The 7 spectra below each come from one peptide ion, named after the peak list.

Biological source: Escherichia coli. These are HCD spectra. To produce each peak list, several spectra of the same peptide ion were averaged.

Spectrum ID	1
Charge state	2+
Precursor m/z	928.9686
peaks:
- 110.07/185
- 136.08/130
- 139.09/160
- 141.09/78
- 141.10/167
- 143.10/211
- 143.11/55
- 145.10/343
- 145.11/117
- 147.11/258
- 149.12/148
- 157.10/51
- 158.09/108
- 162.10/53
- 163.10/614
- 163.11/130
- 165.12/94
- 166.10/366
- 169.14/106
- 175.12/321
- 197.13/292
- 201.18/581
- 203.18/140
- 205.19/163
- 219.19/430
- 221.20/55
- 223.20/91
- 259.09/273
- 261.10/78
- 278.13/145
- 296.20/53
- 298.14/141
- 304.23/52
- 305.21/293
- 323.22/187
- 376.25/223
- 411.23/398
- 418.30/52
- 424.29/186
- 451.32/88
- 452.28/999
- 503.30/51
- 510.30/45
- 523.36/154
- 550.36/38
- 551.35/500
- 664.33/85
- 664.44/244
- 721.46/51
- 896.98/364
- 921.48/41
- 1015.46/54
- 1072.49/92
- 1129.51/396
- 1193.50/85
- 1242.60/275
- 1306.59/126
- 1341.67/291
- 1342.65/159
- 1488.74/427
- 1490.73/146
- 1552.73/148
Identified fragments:
mz,ion
175.12,y1
503.30,y5
1193.50,y12
1306.59,y13
452.28,b1
551.35,b2
664.44,b3
721.46,b4
158.09,y1-NH3
1015.46,y10-CH4SO
1072.49,y11-CH4SO
1129.51,y12-CH4SO
1242.60,y13-CH4SO
1341.67,y14-CH4SO
424.29,a1
523.36,a2
896.98,precursor-CH4SO^2
305.21,intact tag
1342.65,y14-CH4SO iso1
ID: (+304.21)-FVIGGPM(+15.99)GDC(+57.02)GLTGR
Confidence in the match: fairly confident, 90%
Mods: an iTRAQ 8-plex tag on the N-terminus, oxidation on M7 and carbamidomethylation on C10 | Intensity explained: 38% | Bonds covered: 6 of 14 | Source protein: S-adenosylmethionine synthase (metK, P0A817) | Order not fixed by the main ion series: G5-C10, G11-G14

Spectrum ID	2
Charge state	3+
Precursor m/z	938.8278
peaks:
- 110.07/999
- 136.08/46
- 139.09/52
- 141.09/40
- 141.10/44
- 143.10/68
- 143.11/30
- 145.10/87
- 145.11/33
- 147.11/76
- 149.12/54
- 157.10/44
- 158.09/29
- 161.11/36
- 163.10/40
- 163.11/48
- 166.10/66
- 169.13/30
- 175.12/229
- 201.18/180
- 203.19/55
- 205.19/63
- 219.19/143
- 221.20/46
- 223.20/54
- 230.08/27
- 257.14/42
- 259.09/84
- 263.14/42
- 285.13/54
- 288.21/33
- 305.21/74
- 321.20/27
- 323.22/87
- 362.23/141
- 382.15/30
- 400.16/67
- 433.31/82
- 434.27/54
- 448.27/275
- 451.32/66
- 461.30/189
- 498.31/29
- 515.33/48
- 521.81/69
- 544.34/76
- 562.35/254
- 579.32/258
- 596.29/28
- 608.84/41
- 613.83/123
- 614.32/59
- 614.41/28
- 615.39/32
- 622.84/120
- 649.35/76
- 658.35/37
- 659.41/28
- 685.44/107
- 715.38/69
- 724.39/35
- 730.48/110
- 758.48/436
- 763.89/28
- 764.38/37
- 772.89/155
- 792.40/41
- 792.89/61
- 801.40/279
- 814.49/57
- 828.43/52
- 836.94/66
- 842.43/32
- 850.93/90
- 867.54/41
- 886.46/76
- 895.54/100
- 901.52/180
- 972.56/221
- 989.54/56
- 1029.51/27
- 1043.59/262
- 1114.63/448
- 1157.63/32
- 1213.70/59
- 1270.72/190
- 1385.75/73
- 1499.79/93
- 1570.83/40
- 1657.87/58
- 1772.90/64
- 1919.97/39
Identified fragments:
mz,ion
175.12,y1
288.21,y2
515.33,y4
614.41,y5
685.44,y6
814.49,y7
901.52,y8
972.56,y9
1043.59,y10
1114.63,y11
1213.70,y12
1270.72,y13
1385.75,y14
1499.79,y15
1570.83,y16
1657.87,y17
1772.90,y18
1919.97,y19
362.23,b1
461.30,b2
562.35,b3
659.41,b4
758.48,b5
895.54,b6
448.27,b6^2
521.81,b7^2
1157.63,b8
579.32,b8^2
622.84,b9^2
658.35,b10^2
715.38,b11^2
772.89,b12^2
801.40,b13^2
850.93,b14^2
886.46,b15^2
158.09,y1-NH3
498.31,y4-NH3
544.34,b3-H2O
613.83,b9-H2O^2
649.35,b10-H2O^2
763.89,b12-H2O^2
764.38,b12-NH3^2
792.40,b13-H2O^2
792.89,b13-NH3^2
842.43,b14-NH3^2
433.31,a2
730.48,a5
867.54,a6
157.10,GV internal
230.08,ND internal
257.14,HF-CO internal
285.13,HF internal
400.16,HFD internal
596.29,PVHFD internal
110.07,H immonium
305.21,intact tag
614.32,b9-H2O^2 iso1
ID: (+304.21)-GVTPVHFDSANDGVAAASEAVNLLR
Confidence in the match: confident, 99%
Mods: an iTRAQ 8-plex tag on the N-terminus | Intensity explained: 78% | Bonds covered: 23 of 24 | Source protein: Pyruvate kinase II (pykA, P21599) | Order not fixed by the main ion series: N22-L23

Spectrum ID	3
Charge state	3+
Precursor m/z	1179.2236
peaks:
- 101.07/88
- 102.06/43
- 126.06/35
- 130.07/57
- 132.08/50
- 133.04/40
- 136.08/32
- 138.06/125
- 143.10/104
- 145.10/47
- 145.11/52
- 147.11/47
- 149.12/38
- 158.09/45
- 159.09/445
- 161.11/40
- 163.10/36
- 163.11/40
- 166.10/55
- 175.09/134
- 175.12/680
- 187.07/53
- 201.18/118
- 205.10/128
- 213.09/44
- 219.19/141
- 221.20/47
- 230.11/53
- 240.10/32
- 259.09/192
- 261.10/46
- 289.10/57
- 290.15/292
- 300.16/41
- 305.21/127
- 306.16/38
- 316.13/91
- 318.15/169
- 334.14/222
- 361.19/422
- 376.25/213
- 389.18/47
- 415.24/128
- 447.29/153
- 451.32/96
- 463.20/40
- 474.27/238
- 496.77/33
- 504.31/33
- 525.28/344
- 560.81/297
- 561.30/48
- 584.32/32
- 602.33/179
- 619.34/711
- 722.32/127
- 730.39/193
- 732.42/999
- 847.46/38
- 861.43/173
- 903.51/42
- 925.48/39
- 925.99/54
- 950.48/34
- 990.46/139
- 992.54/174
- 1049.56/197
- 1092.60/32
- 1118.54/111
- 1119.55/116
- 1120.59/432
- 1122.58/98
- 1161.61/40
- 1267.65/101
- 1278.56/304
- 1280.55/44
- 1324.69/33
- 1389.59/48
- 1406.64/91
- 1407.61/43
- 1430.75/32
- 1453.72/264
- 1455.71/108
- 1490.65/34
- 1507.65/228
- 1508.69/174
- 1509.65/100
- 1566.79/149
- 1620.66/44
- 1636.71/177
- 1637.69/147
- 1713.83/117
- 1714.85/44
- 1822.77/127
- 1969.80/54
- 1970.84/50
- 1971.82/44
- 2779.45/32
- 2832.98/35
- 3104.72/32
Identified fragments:
mz,ion
175.12,y1
290.15,y2
361.19,y3
474.27,y4
602.33,y5
730.39,y6
861.43,y7
990.46,y8
1118.54,y9
1278.56,y10
1406.64,y11
1507.65,y12
1636.71,y13
1822.77,y14
1969.80,y15
376.25,b1
447.29,b2
504.31,b3
619.34,b4
732.42,b5
992.54,b7
1049.56,b8
1120.59,b9
1267.65,b10
1324.69,b11
1453.72,b12
1566.79,b13
1713.83,b14
158.09,y1-NH3
584.32,y5-H2O
1389.59,y11-NH3
1490.65,y12-NH3
1092.60,a9
187.07,GE internal
205.10,FG internal
230.11,TQ internal
261.10,QC(+57.02)-CO internal
289.10,QC(+57.02) internal
300.16,GEI internal
316.13,WE internal
318.15,PYG internal
334.14,FGE internal
389.18,PYGA internal
463.20,FWE internal
101.07,Q immonium
102.06,E immonium
133.04,C(cam) immonium
136.08,Y immonium
159.09,W immonium
305.21,intact tag
1119.55,y9 iso1
1637.69,y13 iso1
1714.85,b14 iso1
ID: (+304.21)-AAGDLPYGAFGEIFWETQC(+57.02)QEMQQLADR
Confidence in the match: confident, 99%
Mods: an iTRAQ 8-plex tag on the N-terminus and carbamidomethylation on C19 | Intensity explained: 72% | Bonds covered: 26 of 27 | Source protein: RecBCD enzyme subunit RecC (recC, P07648) | Order not fixed by the main ion series: P6-Y7

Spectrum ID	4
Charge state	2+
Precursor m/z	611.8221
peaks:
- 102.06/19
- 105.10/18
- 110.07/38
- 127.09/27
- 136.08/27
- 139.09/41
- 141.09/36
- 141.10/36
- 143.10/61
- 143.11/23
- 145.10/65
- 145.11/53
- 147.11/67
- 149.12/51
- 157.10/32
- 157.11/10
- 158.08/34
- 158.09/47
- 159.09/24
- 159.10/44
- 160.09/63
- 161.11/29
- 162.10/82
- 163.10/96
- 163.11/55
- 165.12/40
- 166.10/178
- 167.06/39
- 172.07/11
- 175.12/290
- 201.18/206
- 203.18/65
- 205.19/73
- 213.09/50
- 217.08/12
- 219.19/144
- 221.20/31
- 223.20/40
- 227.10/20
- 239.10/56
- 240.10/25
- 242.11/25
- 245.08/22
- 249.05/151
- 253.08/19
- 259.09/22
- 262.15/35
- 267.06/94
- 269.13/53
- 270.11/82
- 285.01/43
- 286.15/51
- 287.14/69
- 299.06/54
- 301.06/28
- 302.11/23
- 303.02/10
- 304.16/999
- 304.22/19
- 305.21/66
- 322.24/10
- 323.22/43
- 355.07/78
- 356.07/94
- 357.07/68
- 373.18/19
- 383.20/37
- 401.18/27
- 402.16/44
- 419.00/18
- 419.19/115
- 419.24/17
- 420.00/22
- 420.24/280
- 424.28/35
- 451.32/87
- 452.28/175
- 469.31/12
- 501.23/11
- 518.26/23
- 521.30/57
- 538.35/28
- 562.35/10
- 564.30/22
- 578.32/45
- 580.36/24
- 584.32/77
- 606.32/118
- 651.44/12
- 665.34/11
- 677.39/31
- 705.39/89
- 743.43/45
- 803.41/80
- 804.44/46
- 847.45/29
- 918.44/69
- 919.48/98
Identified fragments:
mz,ion
175.12,y1
304.16,y2
419.19,y3
518.26,y4
803.41,y6
420.24,b1
606.32,b2
705.39,b3
919.48,b5
157.11,y1-H2O
158.09,y1-NH3
286.15,y2-H2O
287.14,y2-NH3
401.18,y3-H2O
402.16,y3-NH3
501.23,y4-NH3
578.32,a2
677.39,a3
102.06,E immonium
159.09,W immonium
305.21,intact tag
ID: (+304.21)-DWVVN(+0.98)ER
Confidence in the match: confident, 99%
Mods: an iTRAQ 8-plex tag on the N-terminus and deamidation on N5 | Intensity explained: 40% | Bonds covered: 6 of 6 | Source protein: Periplasmic oligopeptide-binding protein OppA (oppA, P23843) | Order not fixed by the main ion series: none

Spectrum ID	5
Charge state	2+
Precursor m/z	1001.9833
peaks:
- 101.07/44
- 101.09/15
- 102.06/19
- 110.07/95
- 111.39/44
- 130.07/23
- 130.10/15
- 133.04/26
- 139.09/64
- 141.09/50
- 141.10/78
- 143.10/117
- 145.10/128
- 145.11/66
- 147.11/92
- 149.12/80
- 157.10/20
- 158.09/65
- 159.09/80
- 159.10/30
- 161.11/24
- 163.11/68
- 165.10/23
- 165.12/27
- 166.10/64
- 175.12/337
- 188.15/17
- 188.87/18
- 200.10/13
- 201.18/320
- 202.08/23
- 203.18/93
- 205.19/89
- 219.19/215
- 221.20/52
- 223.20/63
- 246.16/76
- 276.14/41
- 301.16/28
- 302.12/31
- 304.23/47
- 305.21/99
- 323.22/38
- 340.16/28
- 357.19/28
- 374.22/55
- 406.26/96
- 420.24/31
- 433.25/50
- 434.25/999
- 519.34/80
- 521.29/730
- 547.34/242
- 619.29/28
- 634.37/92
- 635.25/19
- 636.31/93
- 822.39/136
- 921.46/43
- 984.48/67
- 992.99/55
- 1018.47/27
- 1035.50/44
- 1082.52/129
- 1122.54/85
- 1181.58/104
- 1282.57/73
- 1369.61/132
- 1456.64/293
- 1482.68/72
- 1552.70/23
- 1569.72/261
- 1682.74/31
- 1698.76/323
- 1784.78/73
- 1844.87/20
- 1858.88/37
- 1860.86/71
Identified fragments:
mz,ion
175.12,y1
246.16,y2
374.22,y3
521.29,y4
636.31,y5
822.39,y6
921.46,y7
1035.50,y8
1122.54,y9
1282.57,y10
1369.61,y11
1456.64,y12
1569.72,y13
434.25,b1
547.34,b2
634.37,b3
1082.52,b7
1181.58,b8
1482.68,b10
158.09,y1-NH3
357.19,y3-NH3
619.29,y5-NH3
1018.47,y8-NH3
1552.70,y13-NH3
406.26,a1
519.34,a2
992.99,precursor-H2O^2
200.10,QA internal
202.08,SN internal
276.14,FQ internal
301.16,SNV internal
302.12,WD internal
101.07,Q immonium
102.06,E immonium
133.04,C(cam) immonium
159.09,W immonium
305.21,intact tag
ID: (+304.21)-EISSC(+57.02)SNVWDFQAR
Confidence in the match: confident, 99%
Mods: an iTRAQ 8-plex tag on the N-terminus and carbamidomethylation on C5 | Intensity explained: 63% | Bonds covered: 13 of 13 | Source protein: Serine--tRNA ligase (serS, P0A8L1) | Order not fixed by the main ion series: none

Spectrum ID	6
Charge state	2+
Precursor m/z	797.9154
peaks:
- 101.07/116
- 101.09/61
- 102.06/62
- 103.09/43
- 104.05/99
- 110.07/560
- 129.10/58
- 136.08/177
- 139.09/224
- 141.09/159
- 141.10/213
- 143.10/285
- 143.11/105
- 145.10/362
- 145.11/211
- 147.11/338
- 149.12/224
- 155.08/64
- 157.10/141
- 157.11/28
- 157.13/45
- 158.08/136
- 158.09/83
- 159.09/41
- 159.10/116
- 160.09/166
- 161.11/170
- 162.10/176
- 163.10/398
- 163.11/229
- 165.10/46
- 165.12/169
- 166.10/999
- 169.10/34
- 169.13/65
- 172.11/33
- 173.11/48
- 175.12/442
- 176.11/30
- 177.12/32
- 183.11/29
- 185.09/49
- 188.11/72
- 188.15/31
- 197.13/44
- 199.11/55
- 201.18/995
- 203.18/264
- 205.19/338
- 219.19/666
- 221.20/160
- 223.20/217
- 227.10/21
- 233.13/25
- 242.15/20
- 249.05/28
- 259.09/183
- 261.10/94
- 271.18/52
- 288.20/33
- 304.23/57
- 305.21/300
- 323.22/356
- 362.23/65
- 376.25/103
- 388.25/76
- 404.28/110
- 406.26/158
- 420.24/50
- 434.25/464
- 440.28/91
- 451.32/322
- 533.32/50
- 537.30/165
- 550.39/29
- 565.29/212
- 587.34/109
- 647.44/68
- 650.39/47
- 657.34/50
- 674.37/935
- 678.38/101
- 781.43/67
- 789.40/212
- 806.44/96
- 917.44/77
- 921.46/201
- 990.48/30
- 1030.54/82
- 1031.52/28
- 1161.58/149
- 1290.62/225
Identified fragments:
mz,ion
175.12,y1
288.20,y2
587.34,y5
674.37,y6
789.40,y7
917.44,y8
1030.54,y9
1161.58,y10
434.25,b1
565.29,b2
678.38,b3
806.44,b4
921.46,b5
157.11,y1-H2O
158.09,y1-NH3
271.18,y2-NH3
657.34,y6-NH3
990.48,b6-H2O
1290.62,b9-NH3
406.26,a1
537.30,a2
650.39,a3
101.07,Q immonium
102.06,E immonium
104.05,M immonium
305.21,intact tag
ID: (+304.21)-EMLQN(+0.98)SPMALR
Confidence in the match: confident, 99%
Mods: an iTRAQ 8-plex tag on the N-terminus and deamidation on N5 | Intensity explained: 29% | Bonds covered: 8 of 10 | Source protein: 1,4-dihydroxy-2-naphthoyl-CoA synthase (menB, P0ABU0) | Order not fixed by the main ion series: P7-A9

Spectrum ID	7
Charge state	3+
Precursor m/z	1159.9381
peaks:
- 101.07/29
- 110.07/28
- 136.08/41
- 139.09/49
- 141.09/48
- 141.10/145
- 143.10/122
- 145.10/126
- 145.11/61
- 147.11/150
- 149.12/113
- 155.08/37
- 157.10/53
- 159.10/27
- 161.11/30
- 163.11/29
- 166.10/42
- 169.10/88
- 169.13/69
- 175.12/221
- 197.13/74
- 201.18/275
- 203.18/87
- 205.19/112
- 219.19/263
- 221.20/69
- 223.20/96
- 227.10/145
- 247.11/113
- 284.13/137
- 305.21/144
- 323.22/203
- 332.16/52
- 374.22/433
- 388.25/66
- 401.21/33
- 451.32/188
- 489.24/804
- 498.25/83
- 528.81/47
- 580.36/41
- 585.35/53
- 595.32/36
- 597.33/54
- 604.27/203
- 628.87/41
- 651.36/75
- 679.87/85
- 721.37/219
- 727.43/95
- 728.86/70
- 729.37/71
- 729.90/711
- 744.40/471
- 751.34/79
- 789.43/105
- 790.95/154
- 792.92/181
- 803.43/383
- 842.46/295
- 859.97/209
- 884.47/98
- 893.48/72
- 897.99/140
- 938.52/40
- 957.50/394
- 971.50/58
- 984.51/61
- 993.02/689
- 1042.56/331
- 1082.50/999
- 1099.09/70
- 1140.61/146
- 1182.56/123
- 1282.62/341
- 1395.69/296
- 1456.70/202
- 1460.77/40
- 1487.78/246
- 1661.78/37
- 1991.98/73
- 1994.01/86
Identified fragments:
mz,ion
451.32,y1
580.36,y2
727.43,y3
842.46,y4
971.50,y5
1456.70,y10
728.86,y10^2
528.81,b7^2
585.35,b8^2
628.87,b9^2
729.90,b11^2
803.43,b12^2
859.97,b13^2
101.07,Q immonium
305.21,intact tag
729.37,y10^2 iso1
ID: (+304.21)-AARPDIQISSDFIVGFPGETTEDFEK(+304.21)
Confidence in the match: fairly confident, 90%
Mods: an iTRAQ 8-plex tag on the N-terminus and an iTRAQ 8-plex tag on K26 | Intensity explained: 20% | Bonds covered: 12 of 25 | Source protein: tRNA-2-methylthio-N(6)-dimethylallyladenosine synthase (miaB, P0AEI1) | Order not fixed by the main ion series: A1-Q7, S10-D11, V14-F16, P17-T21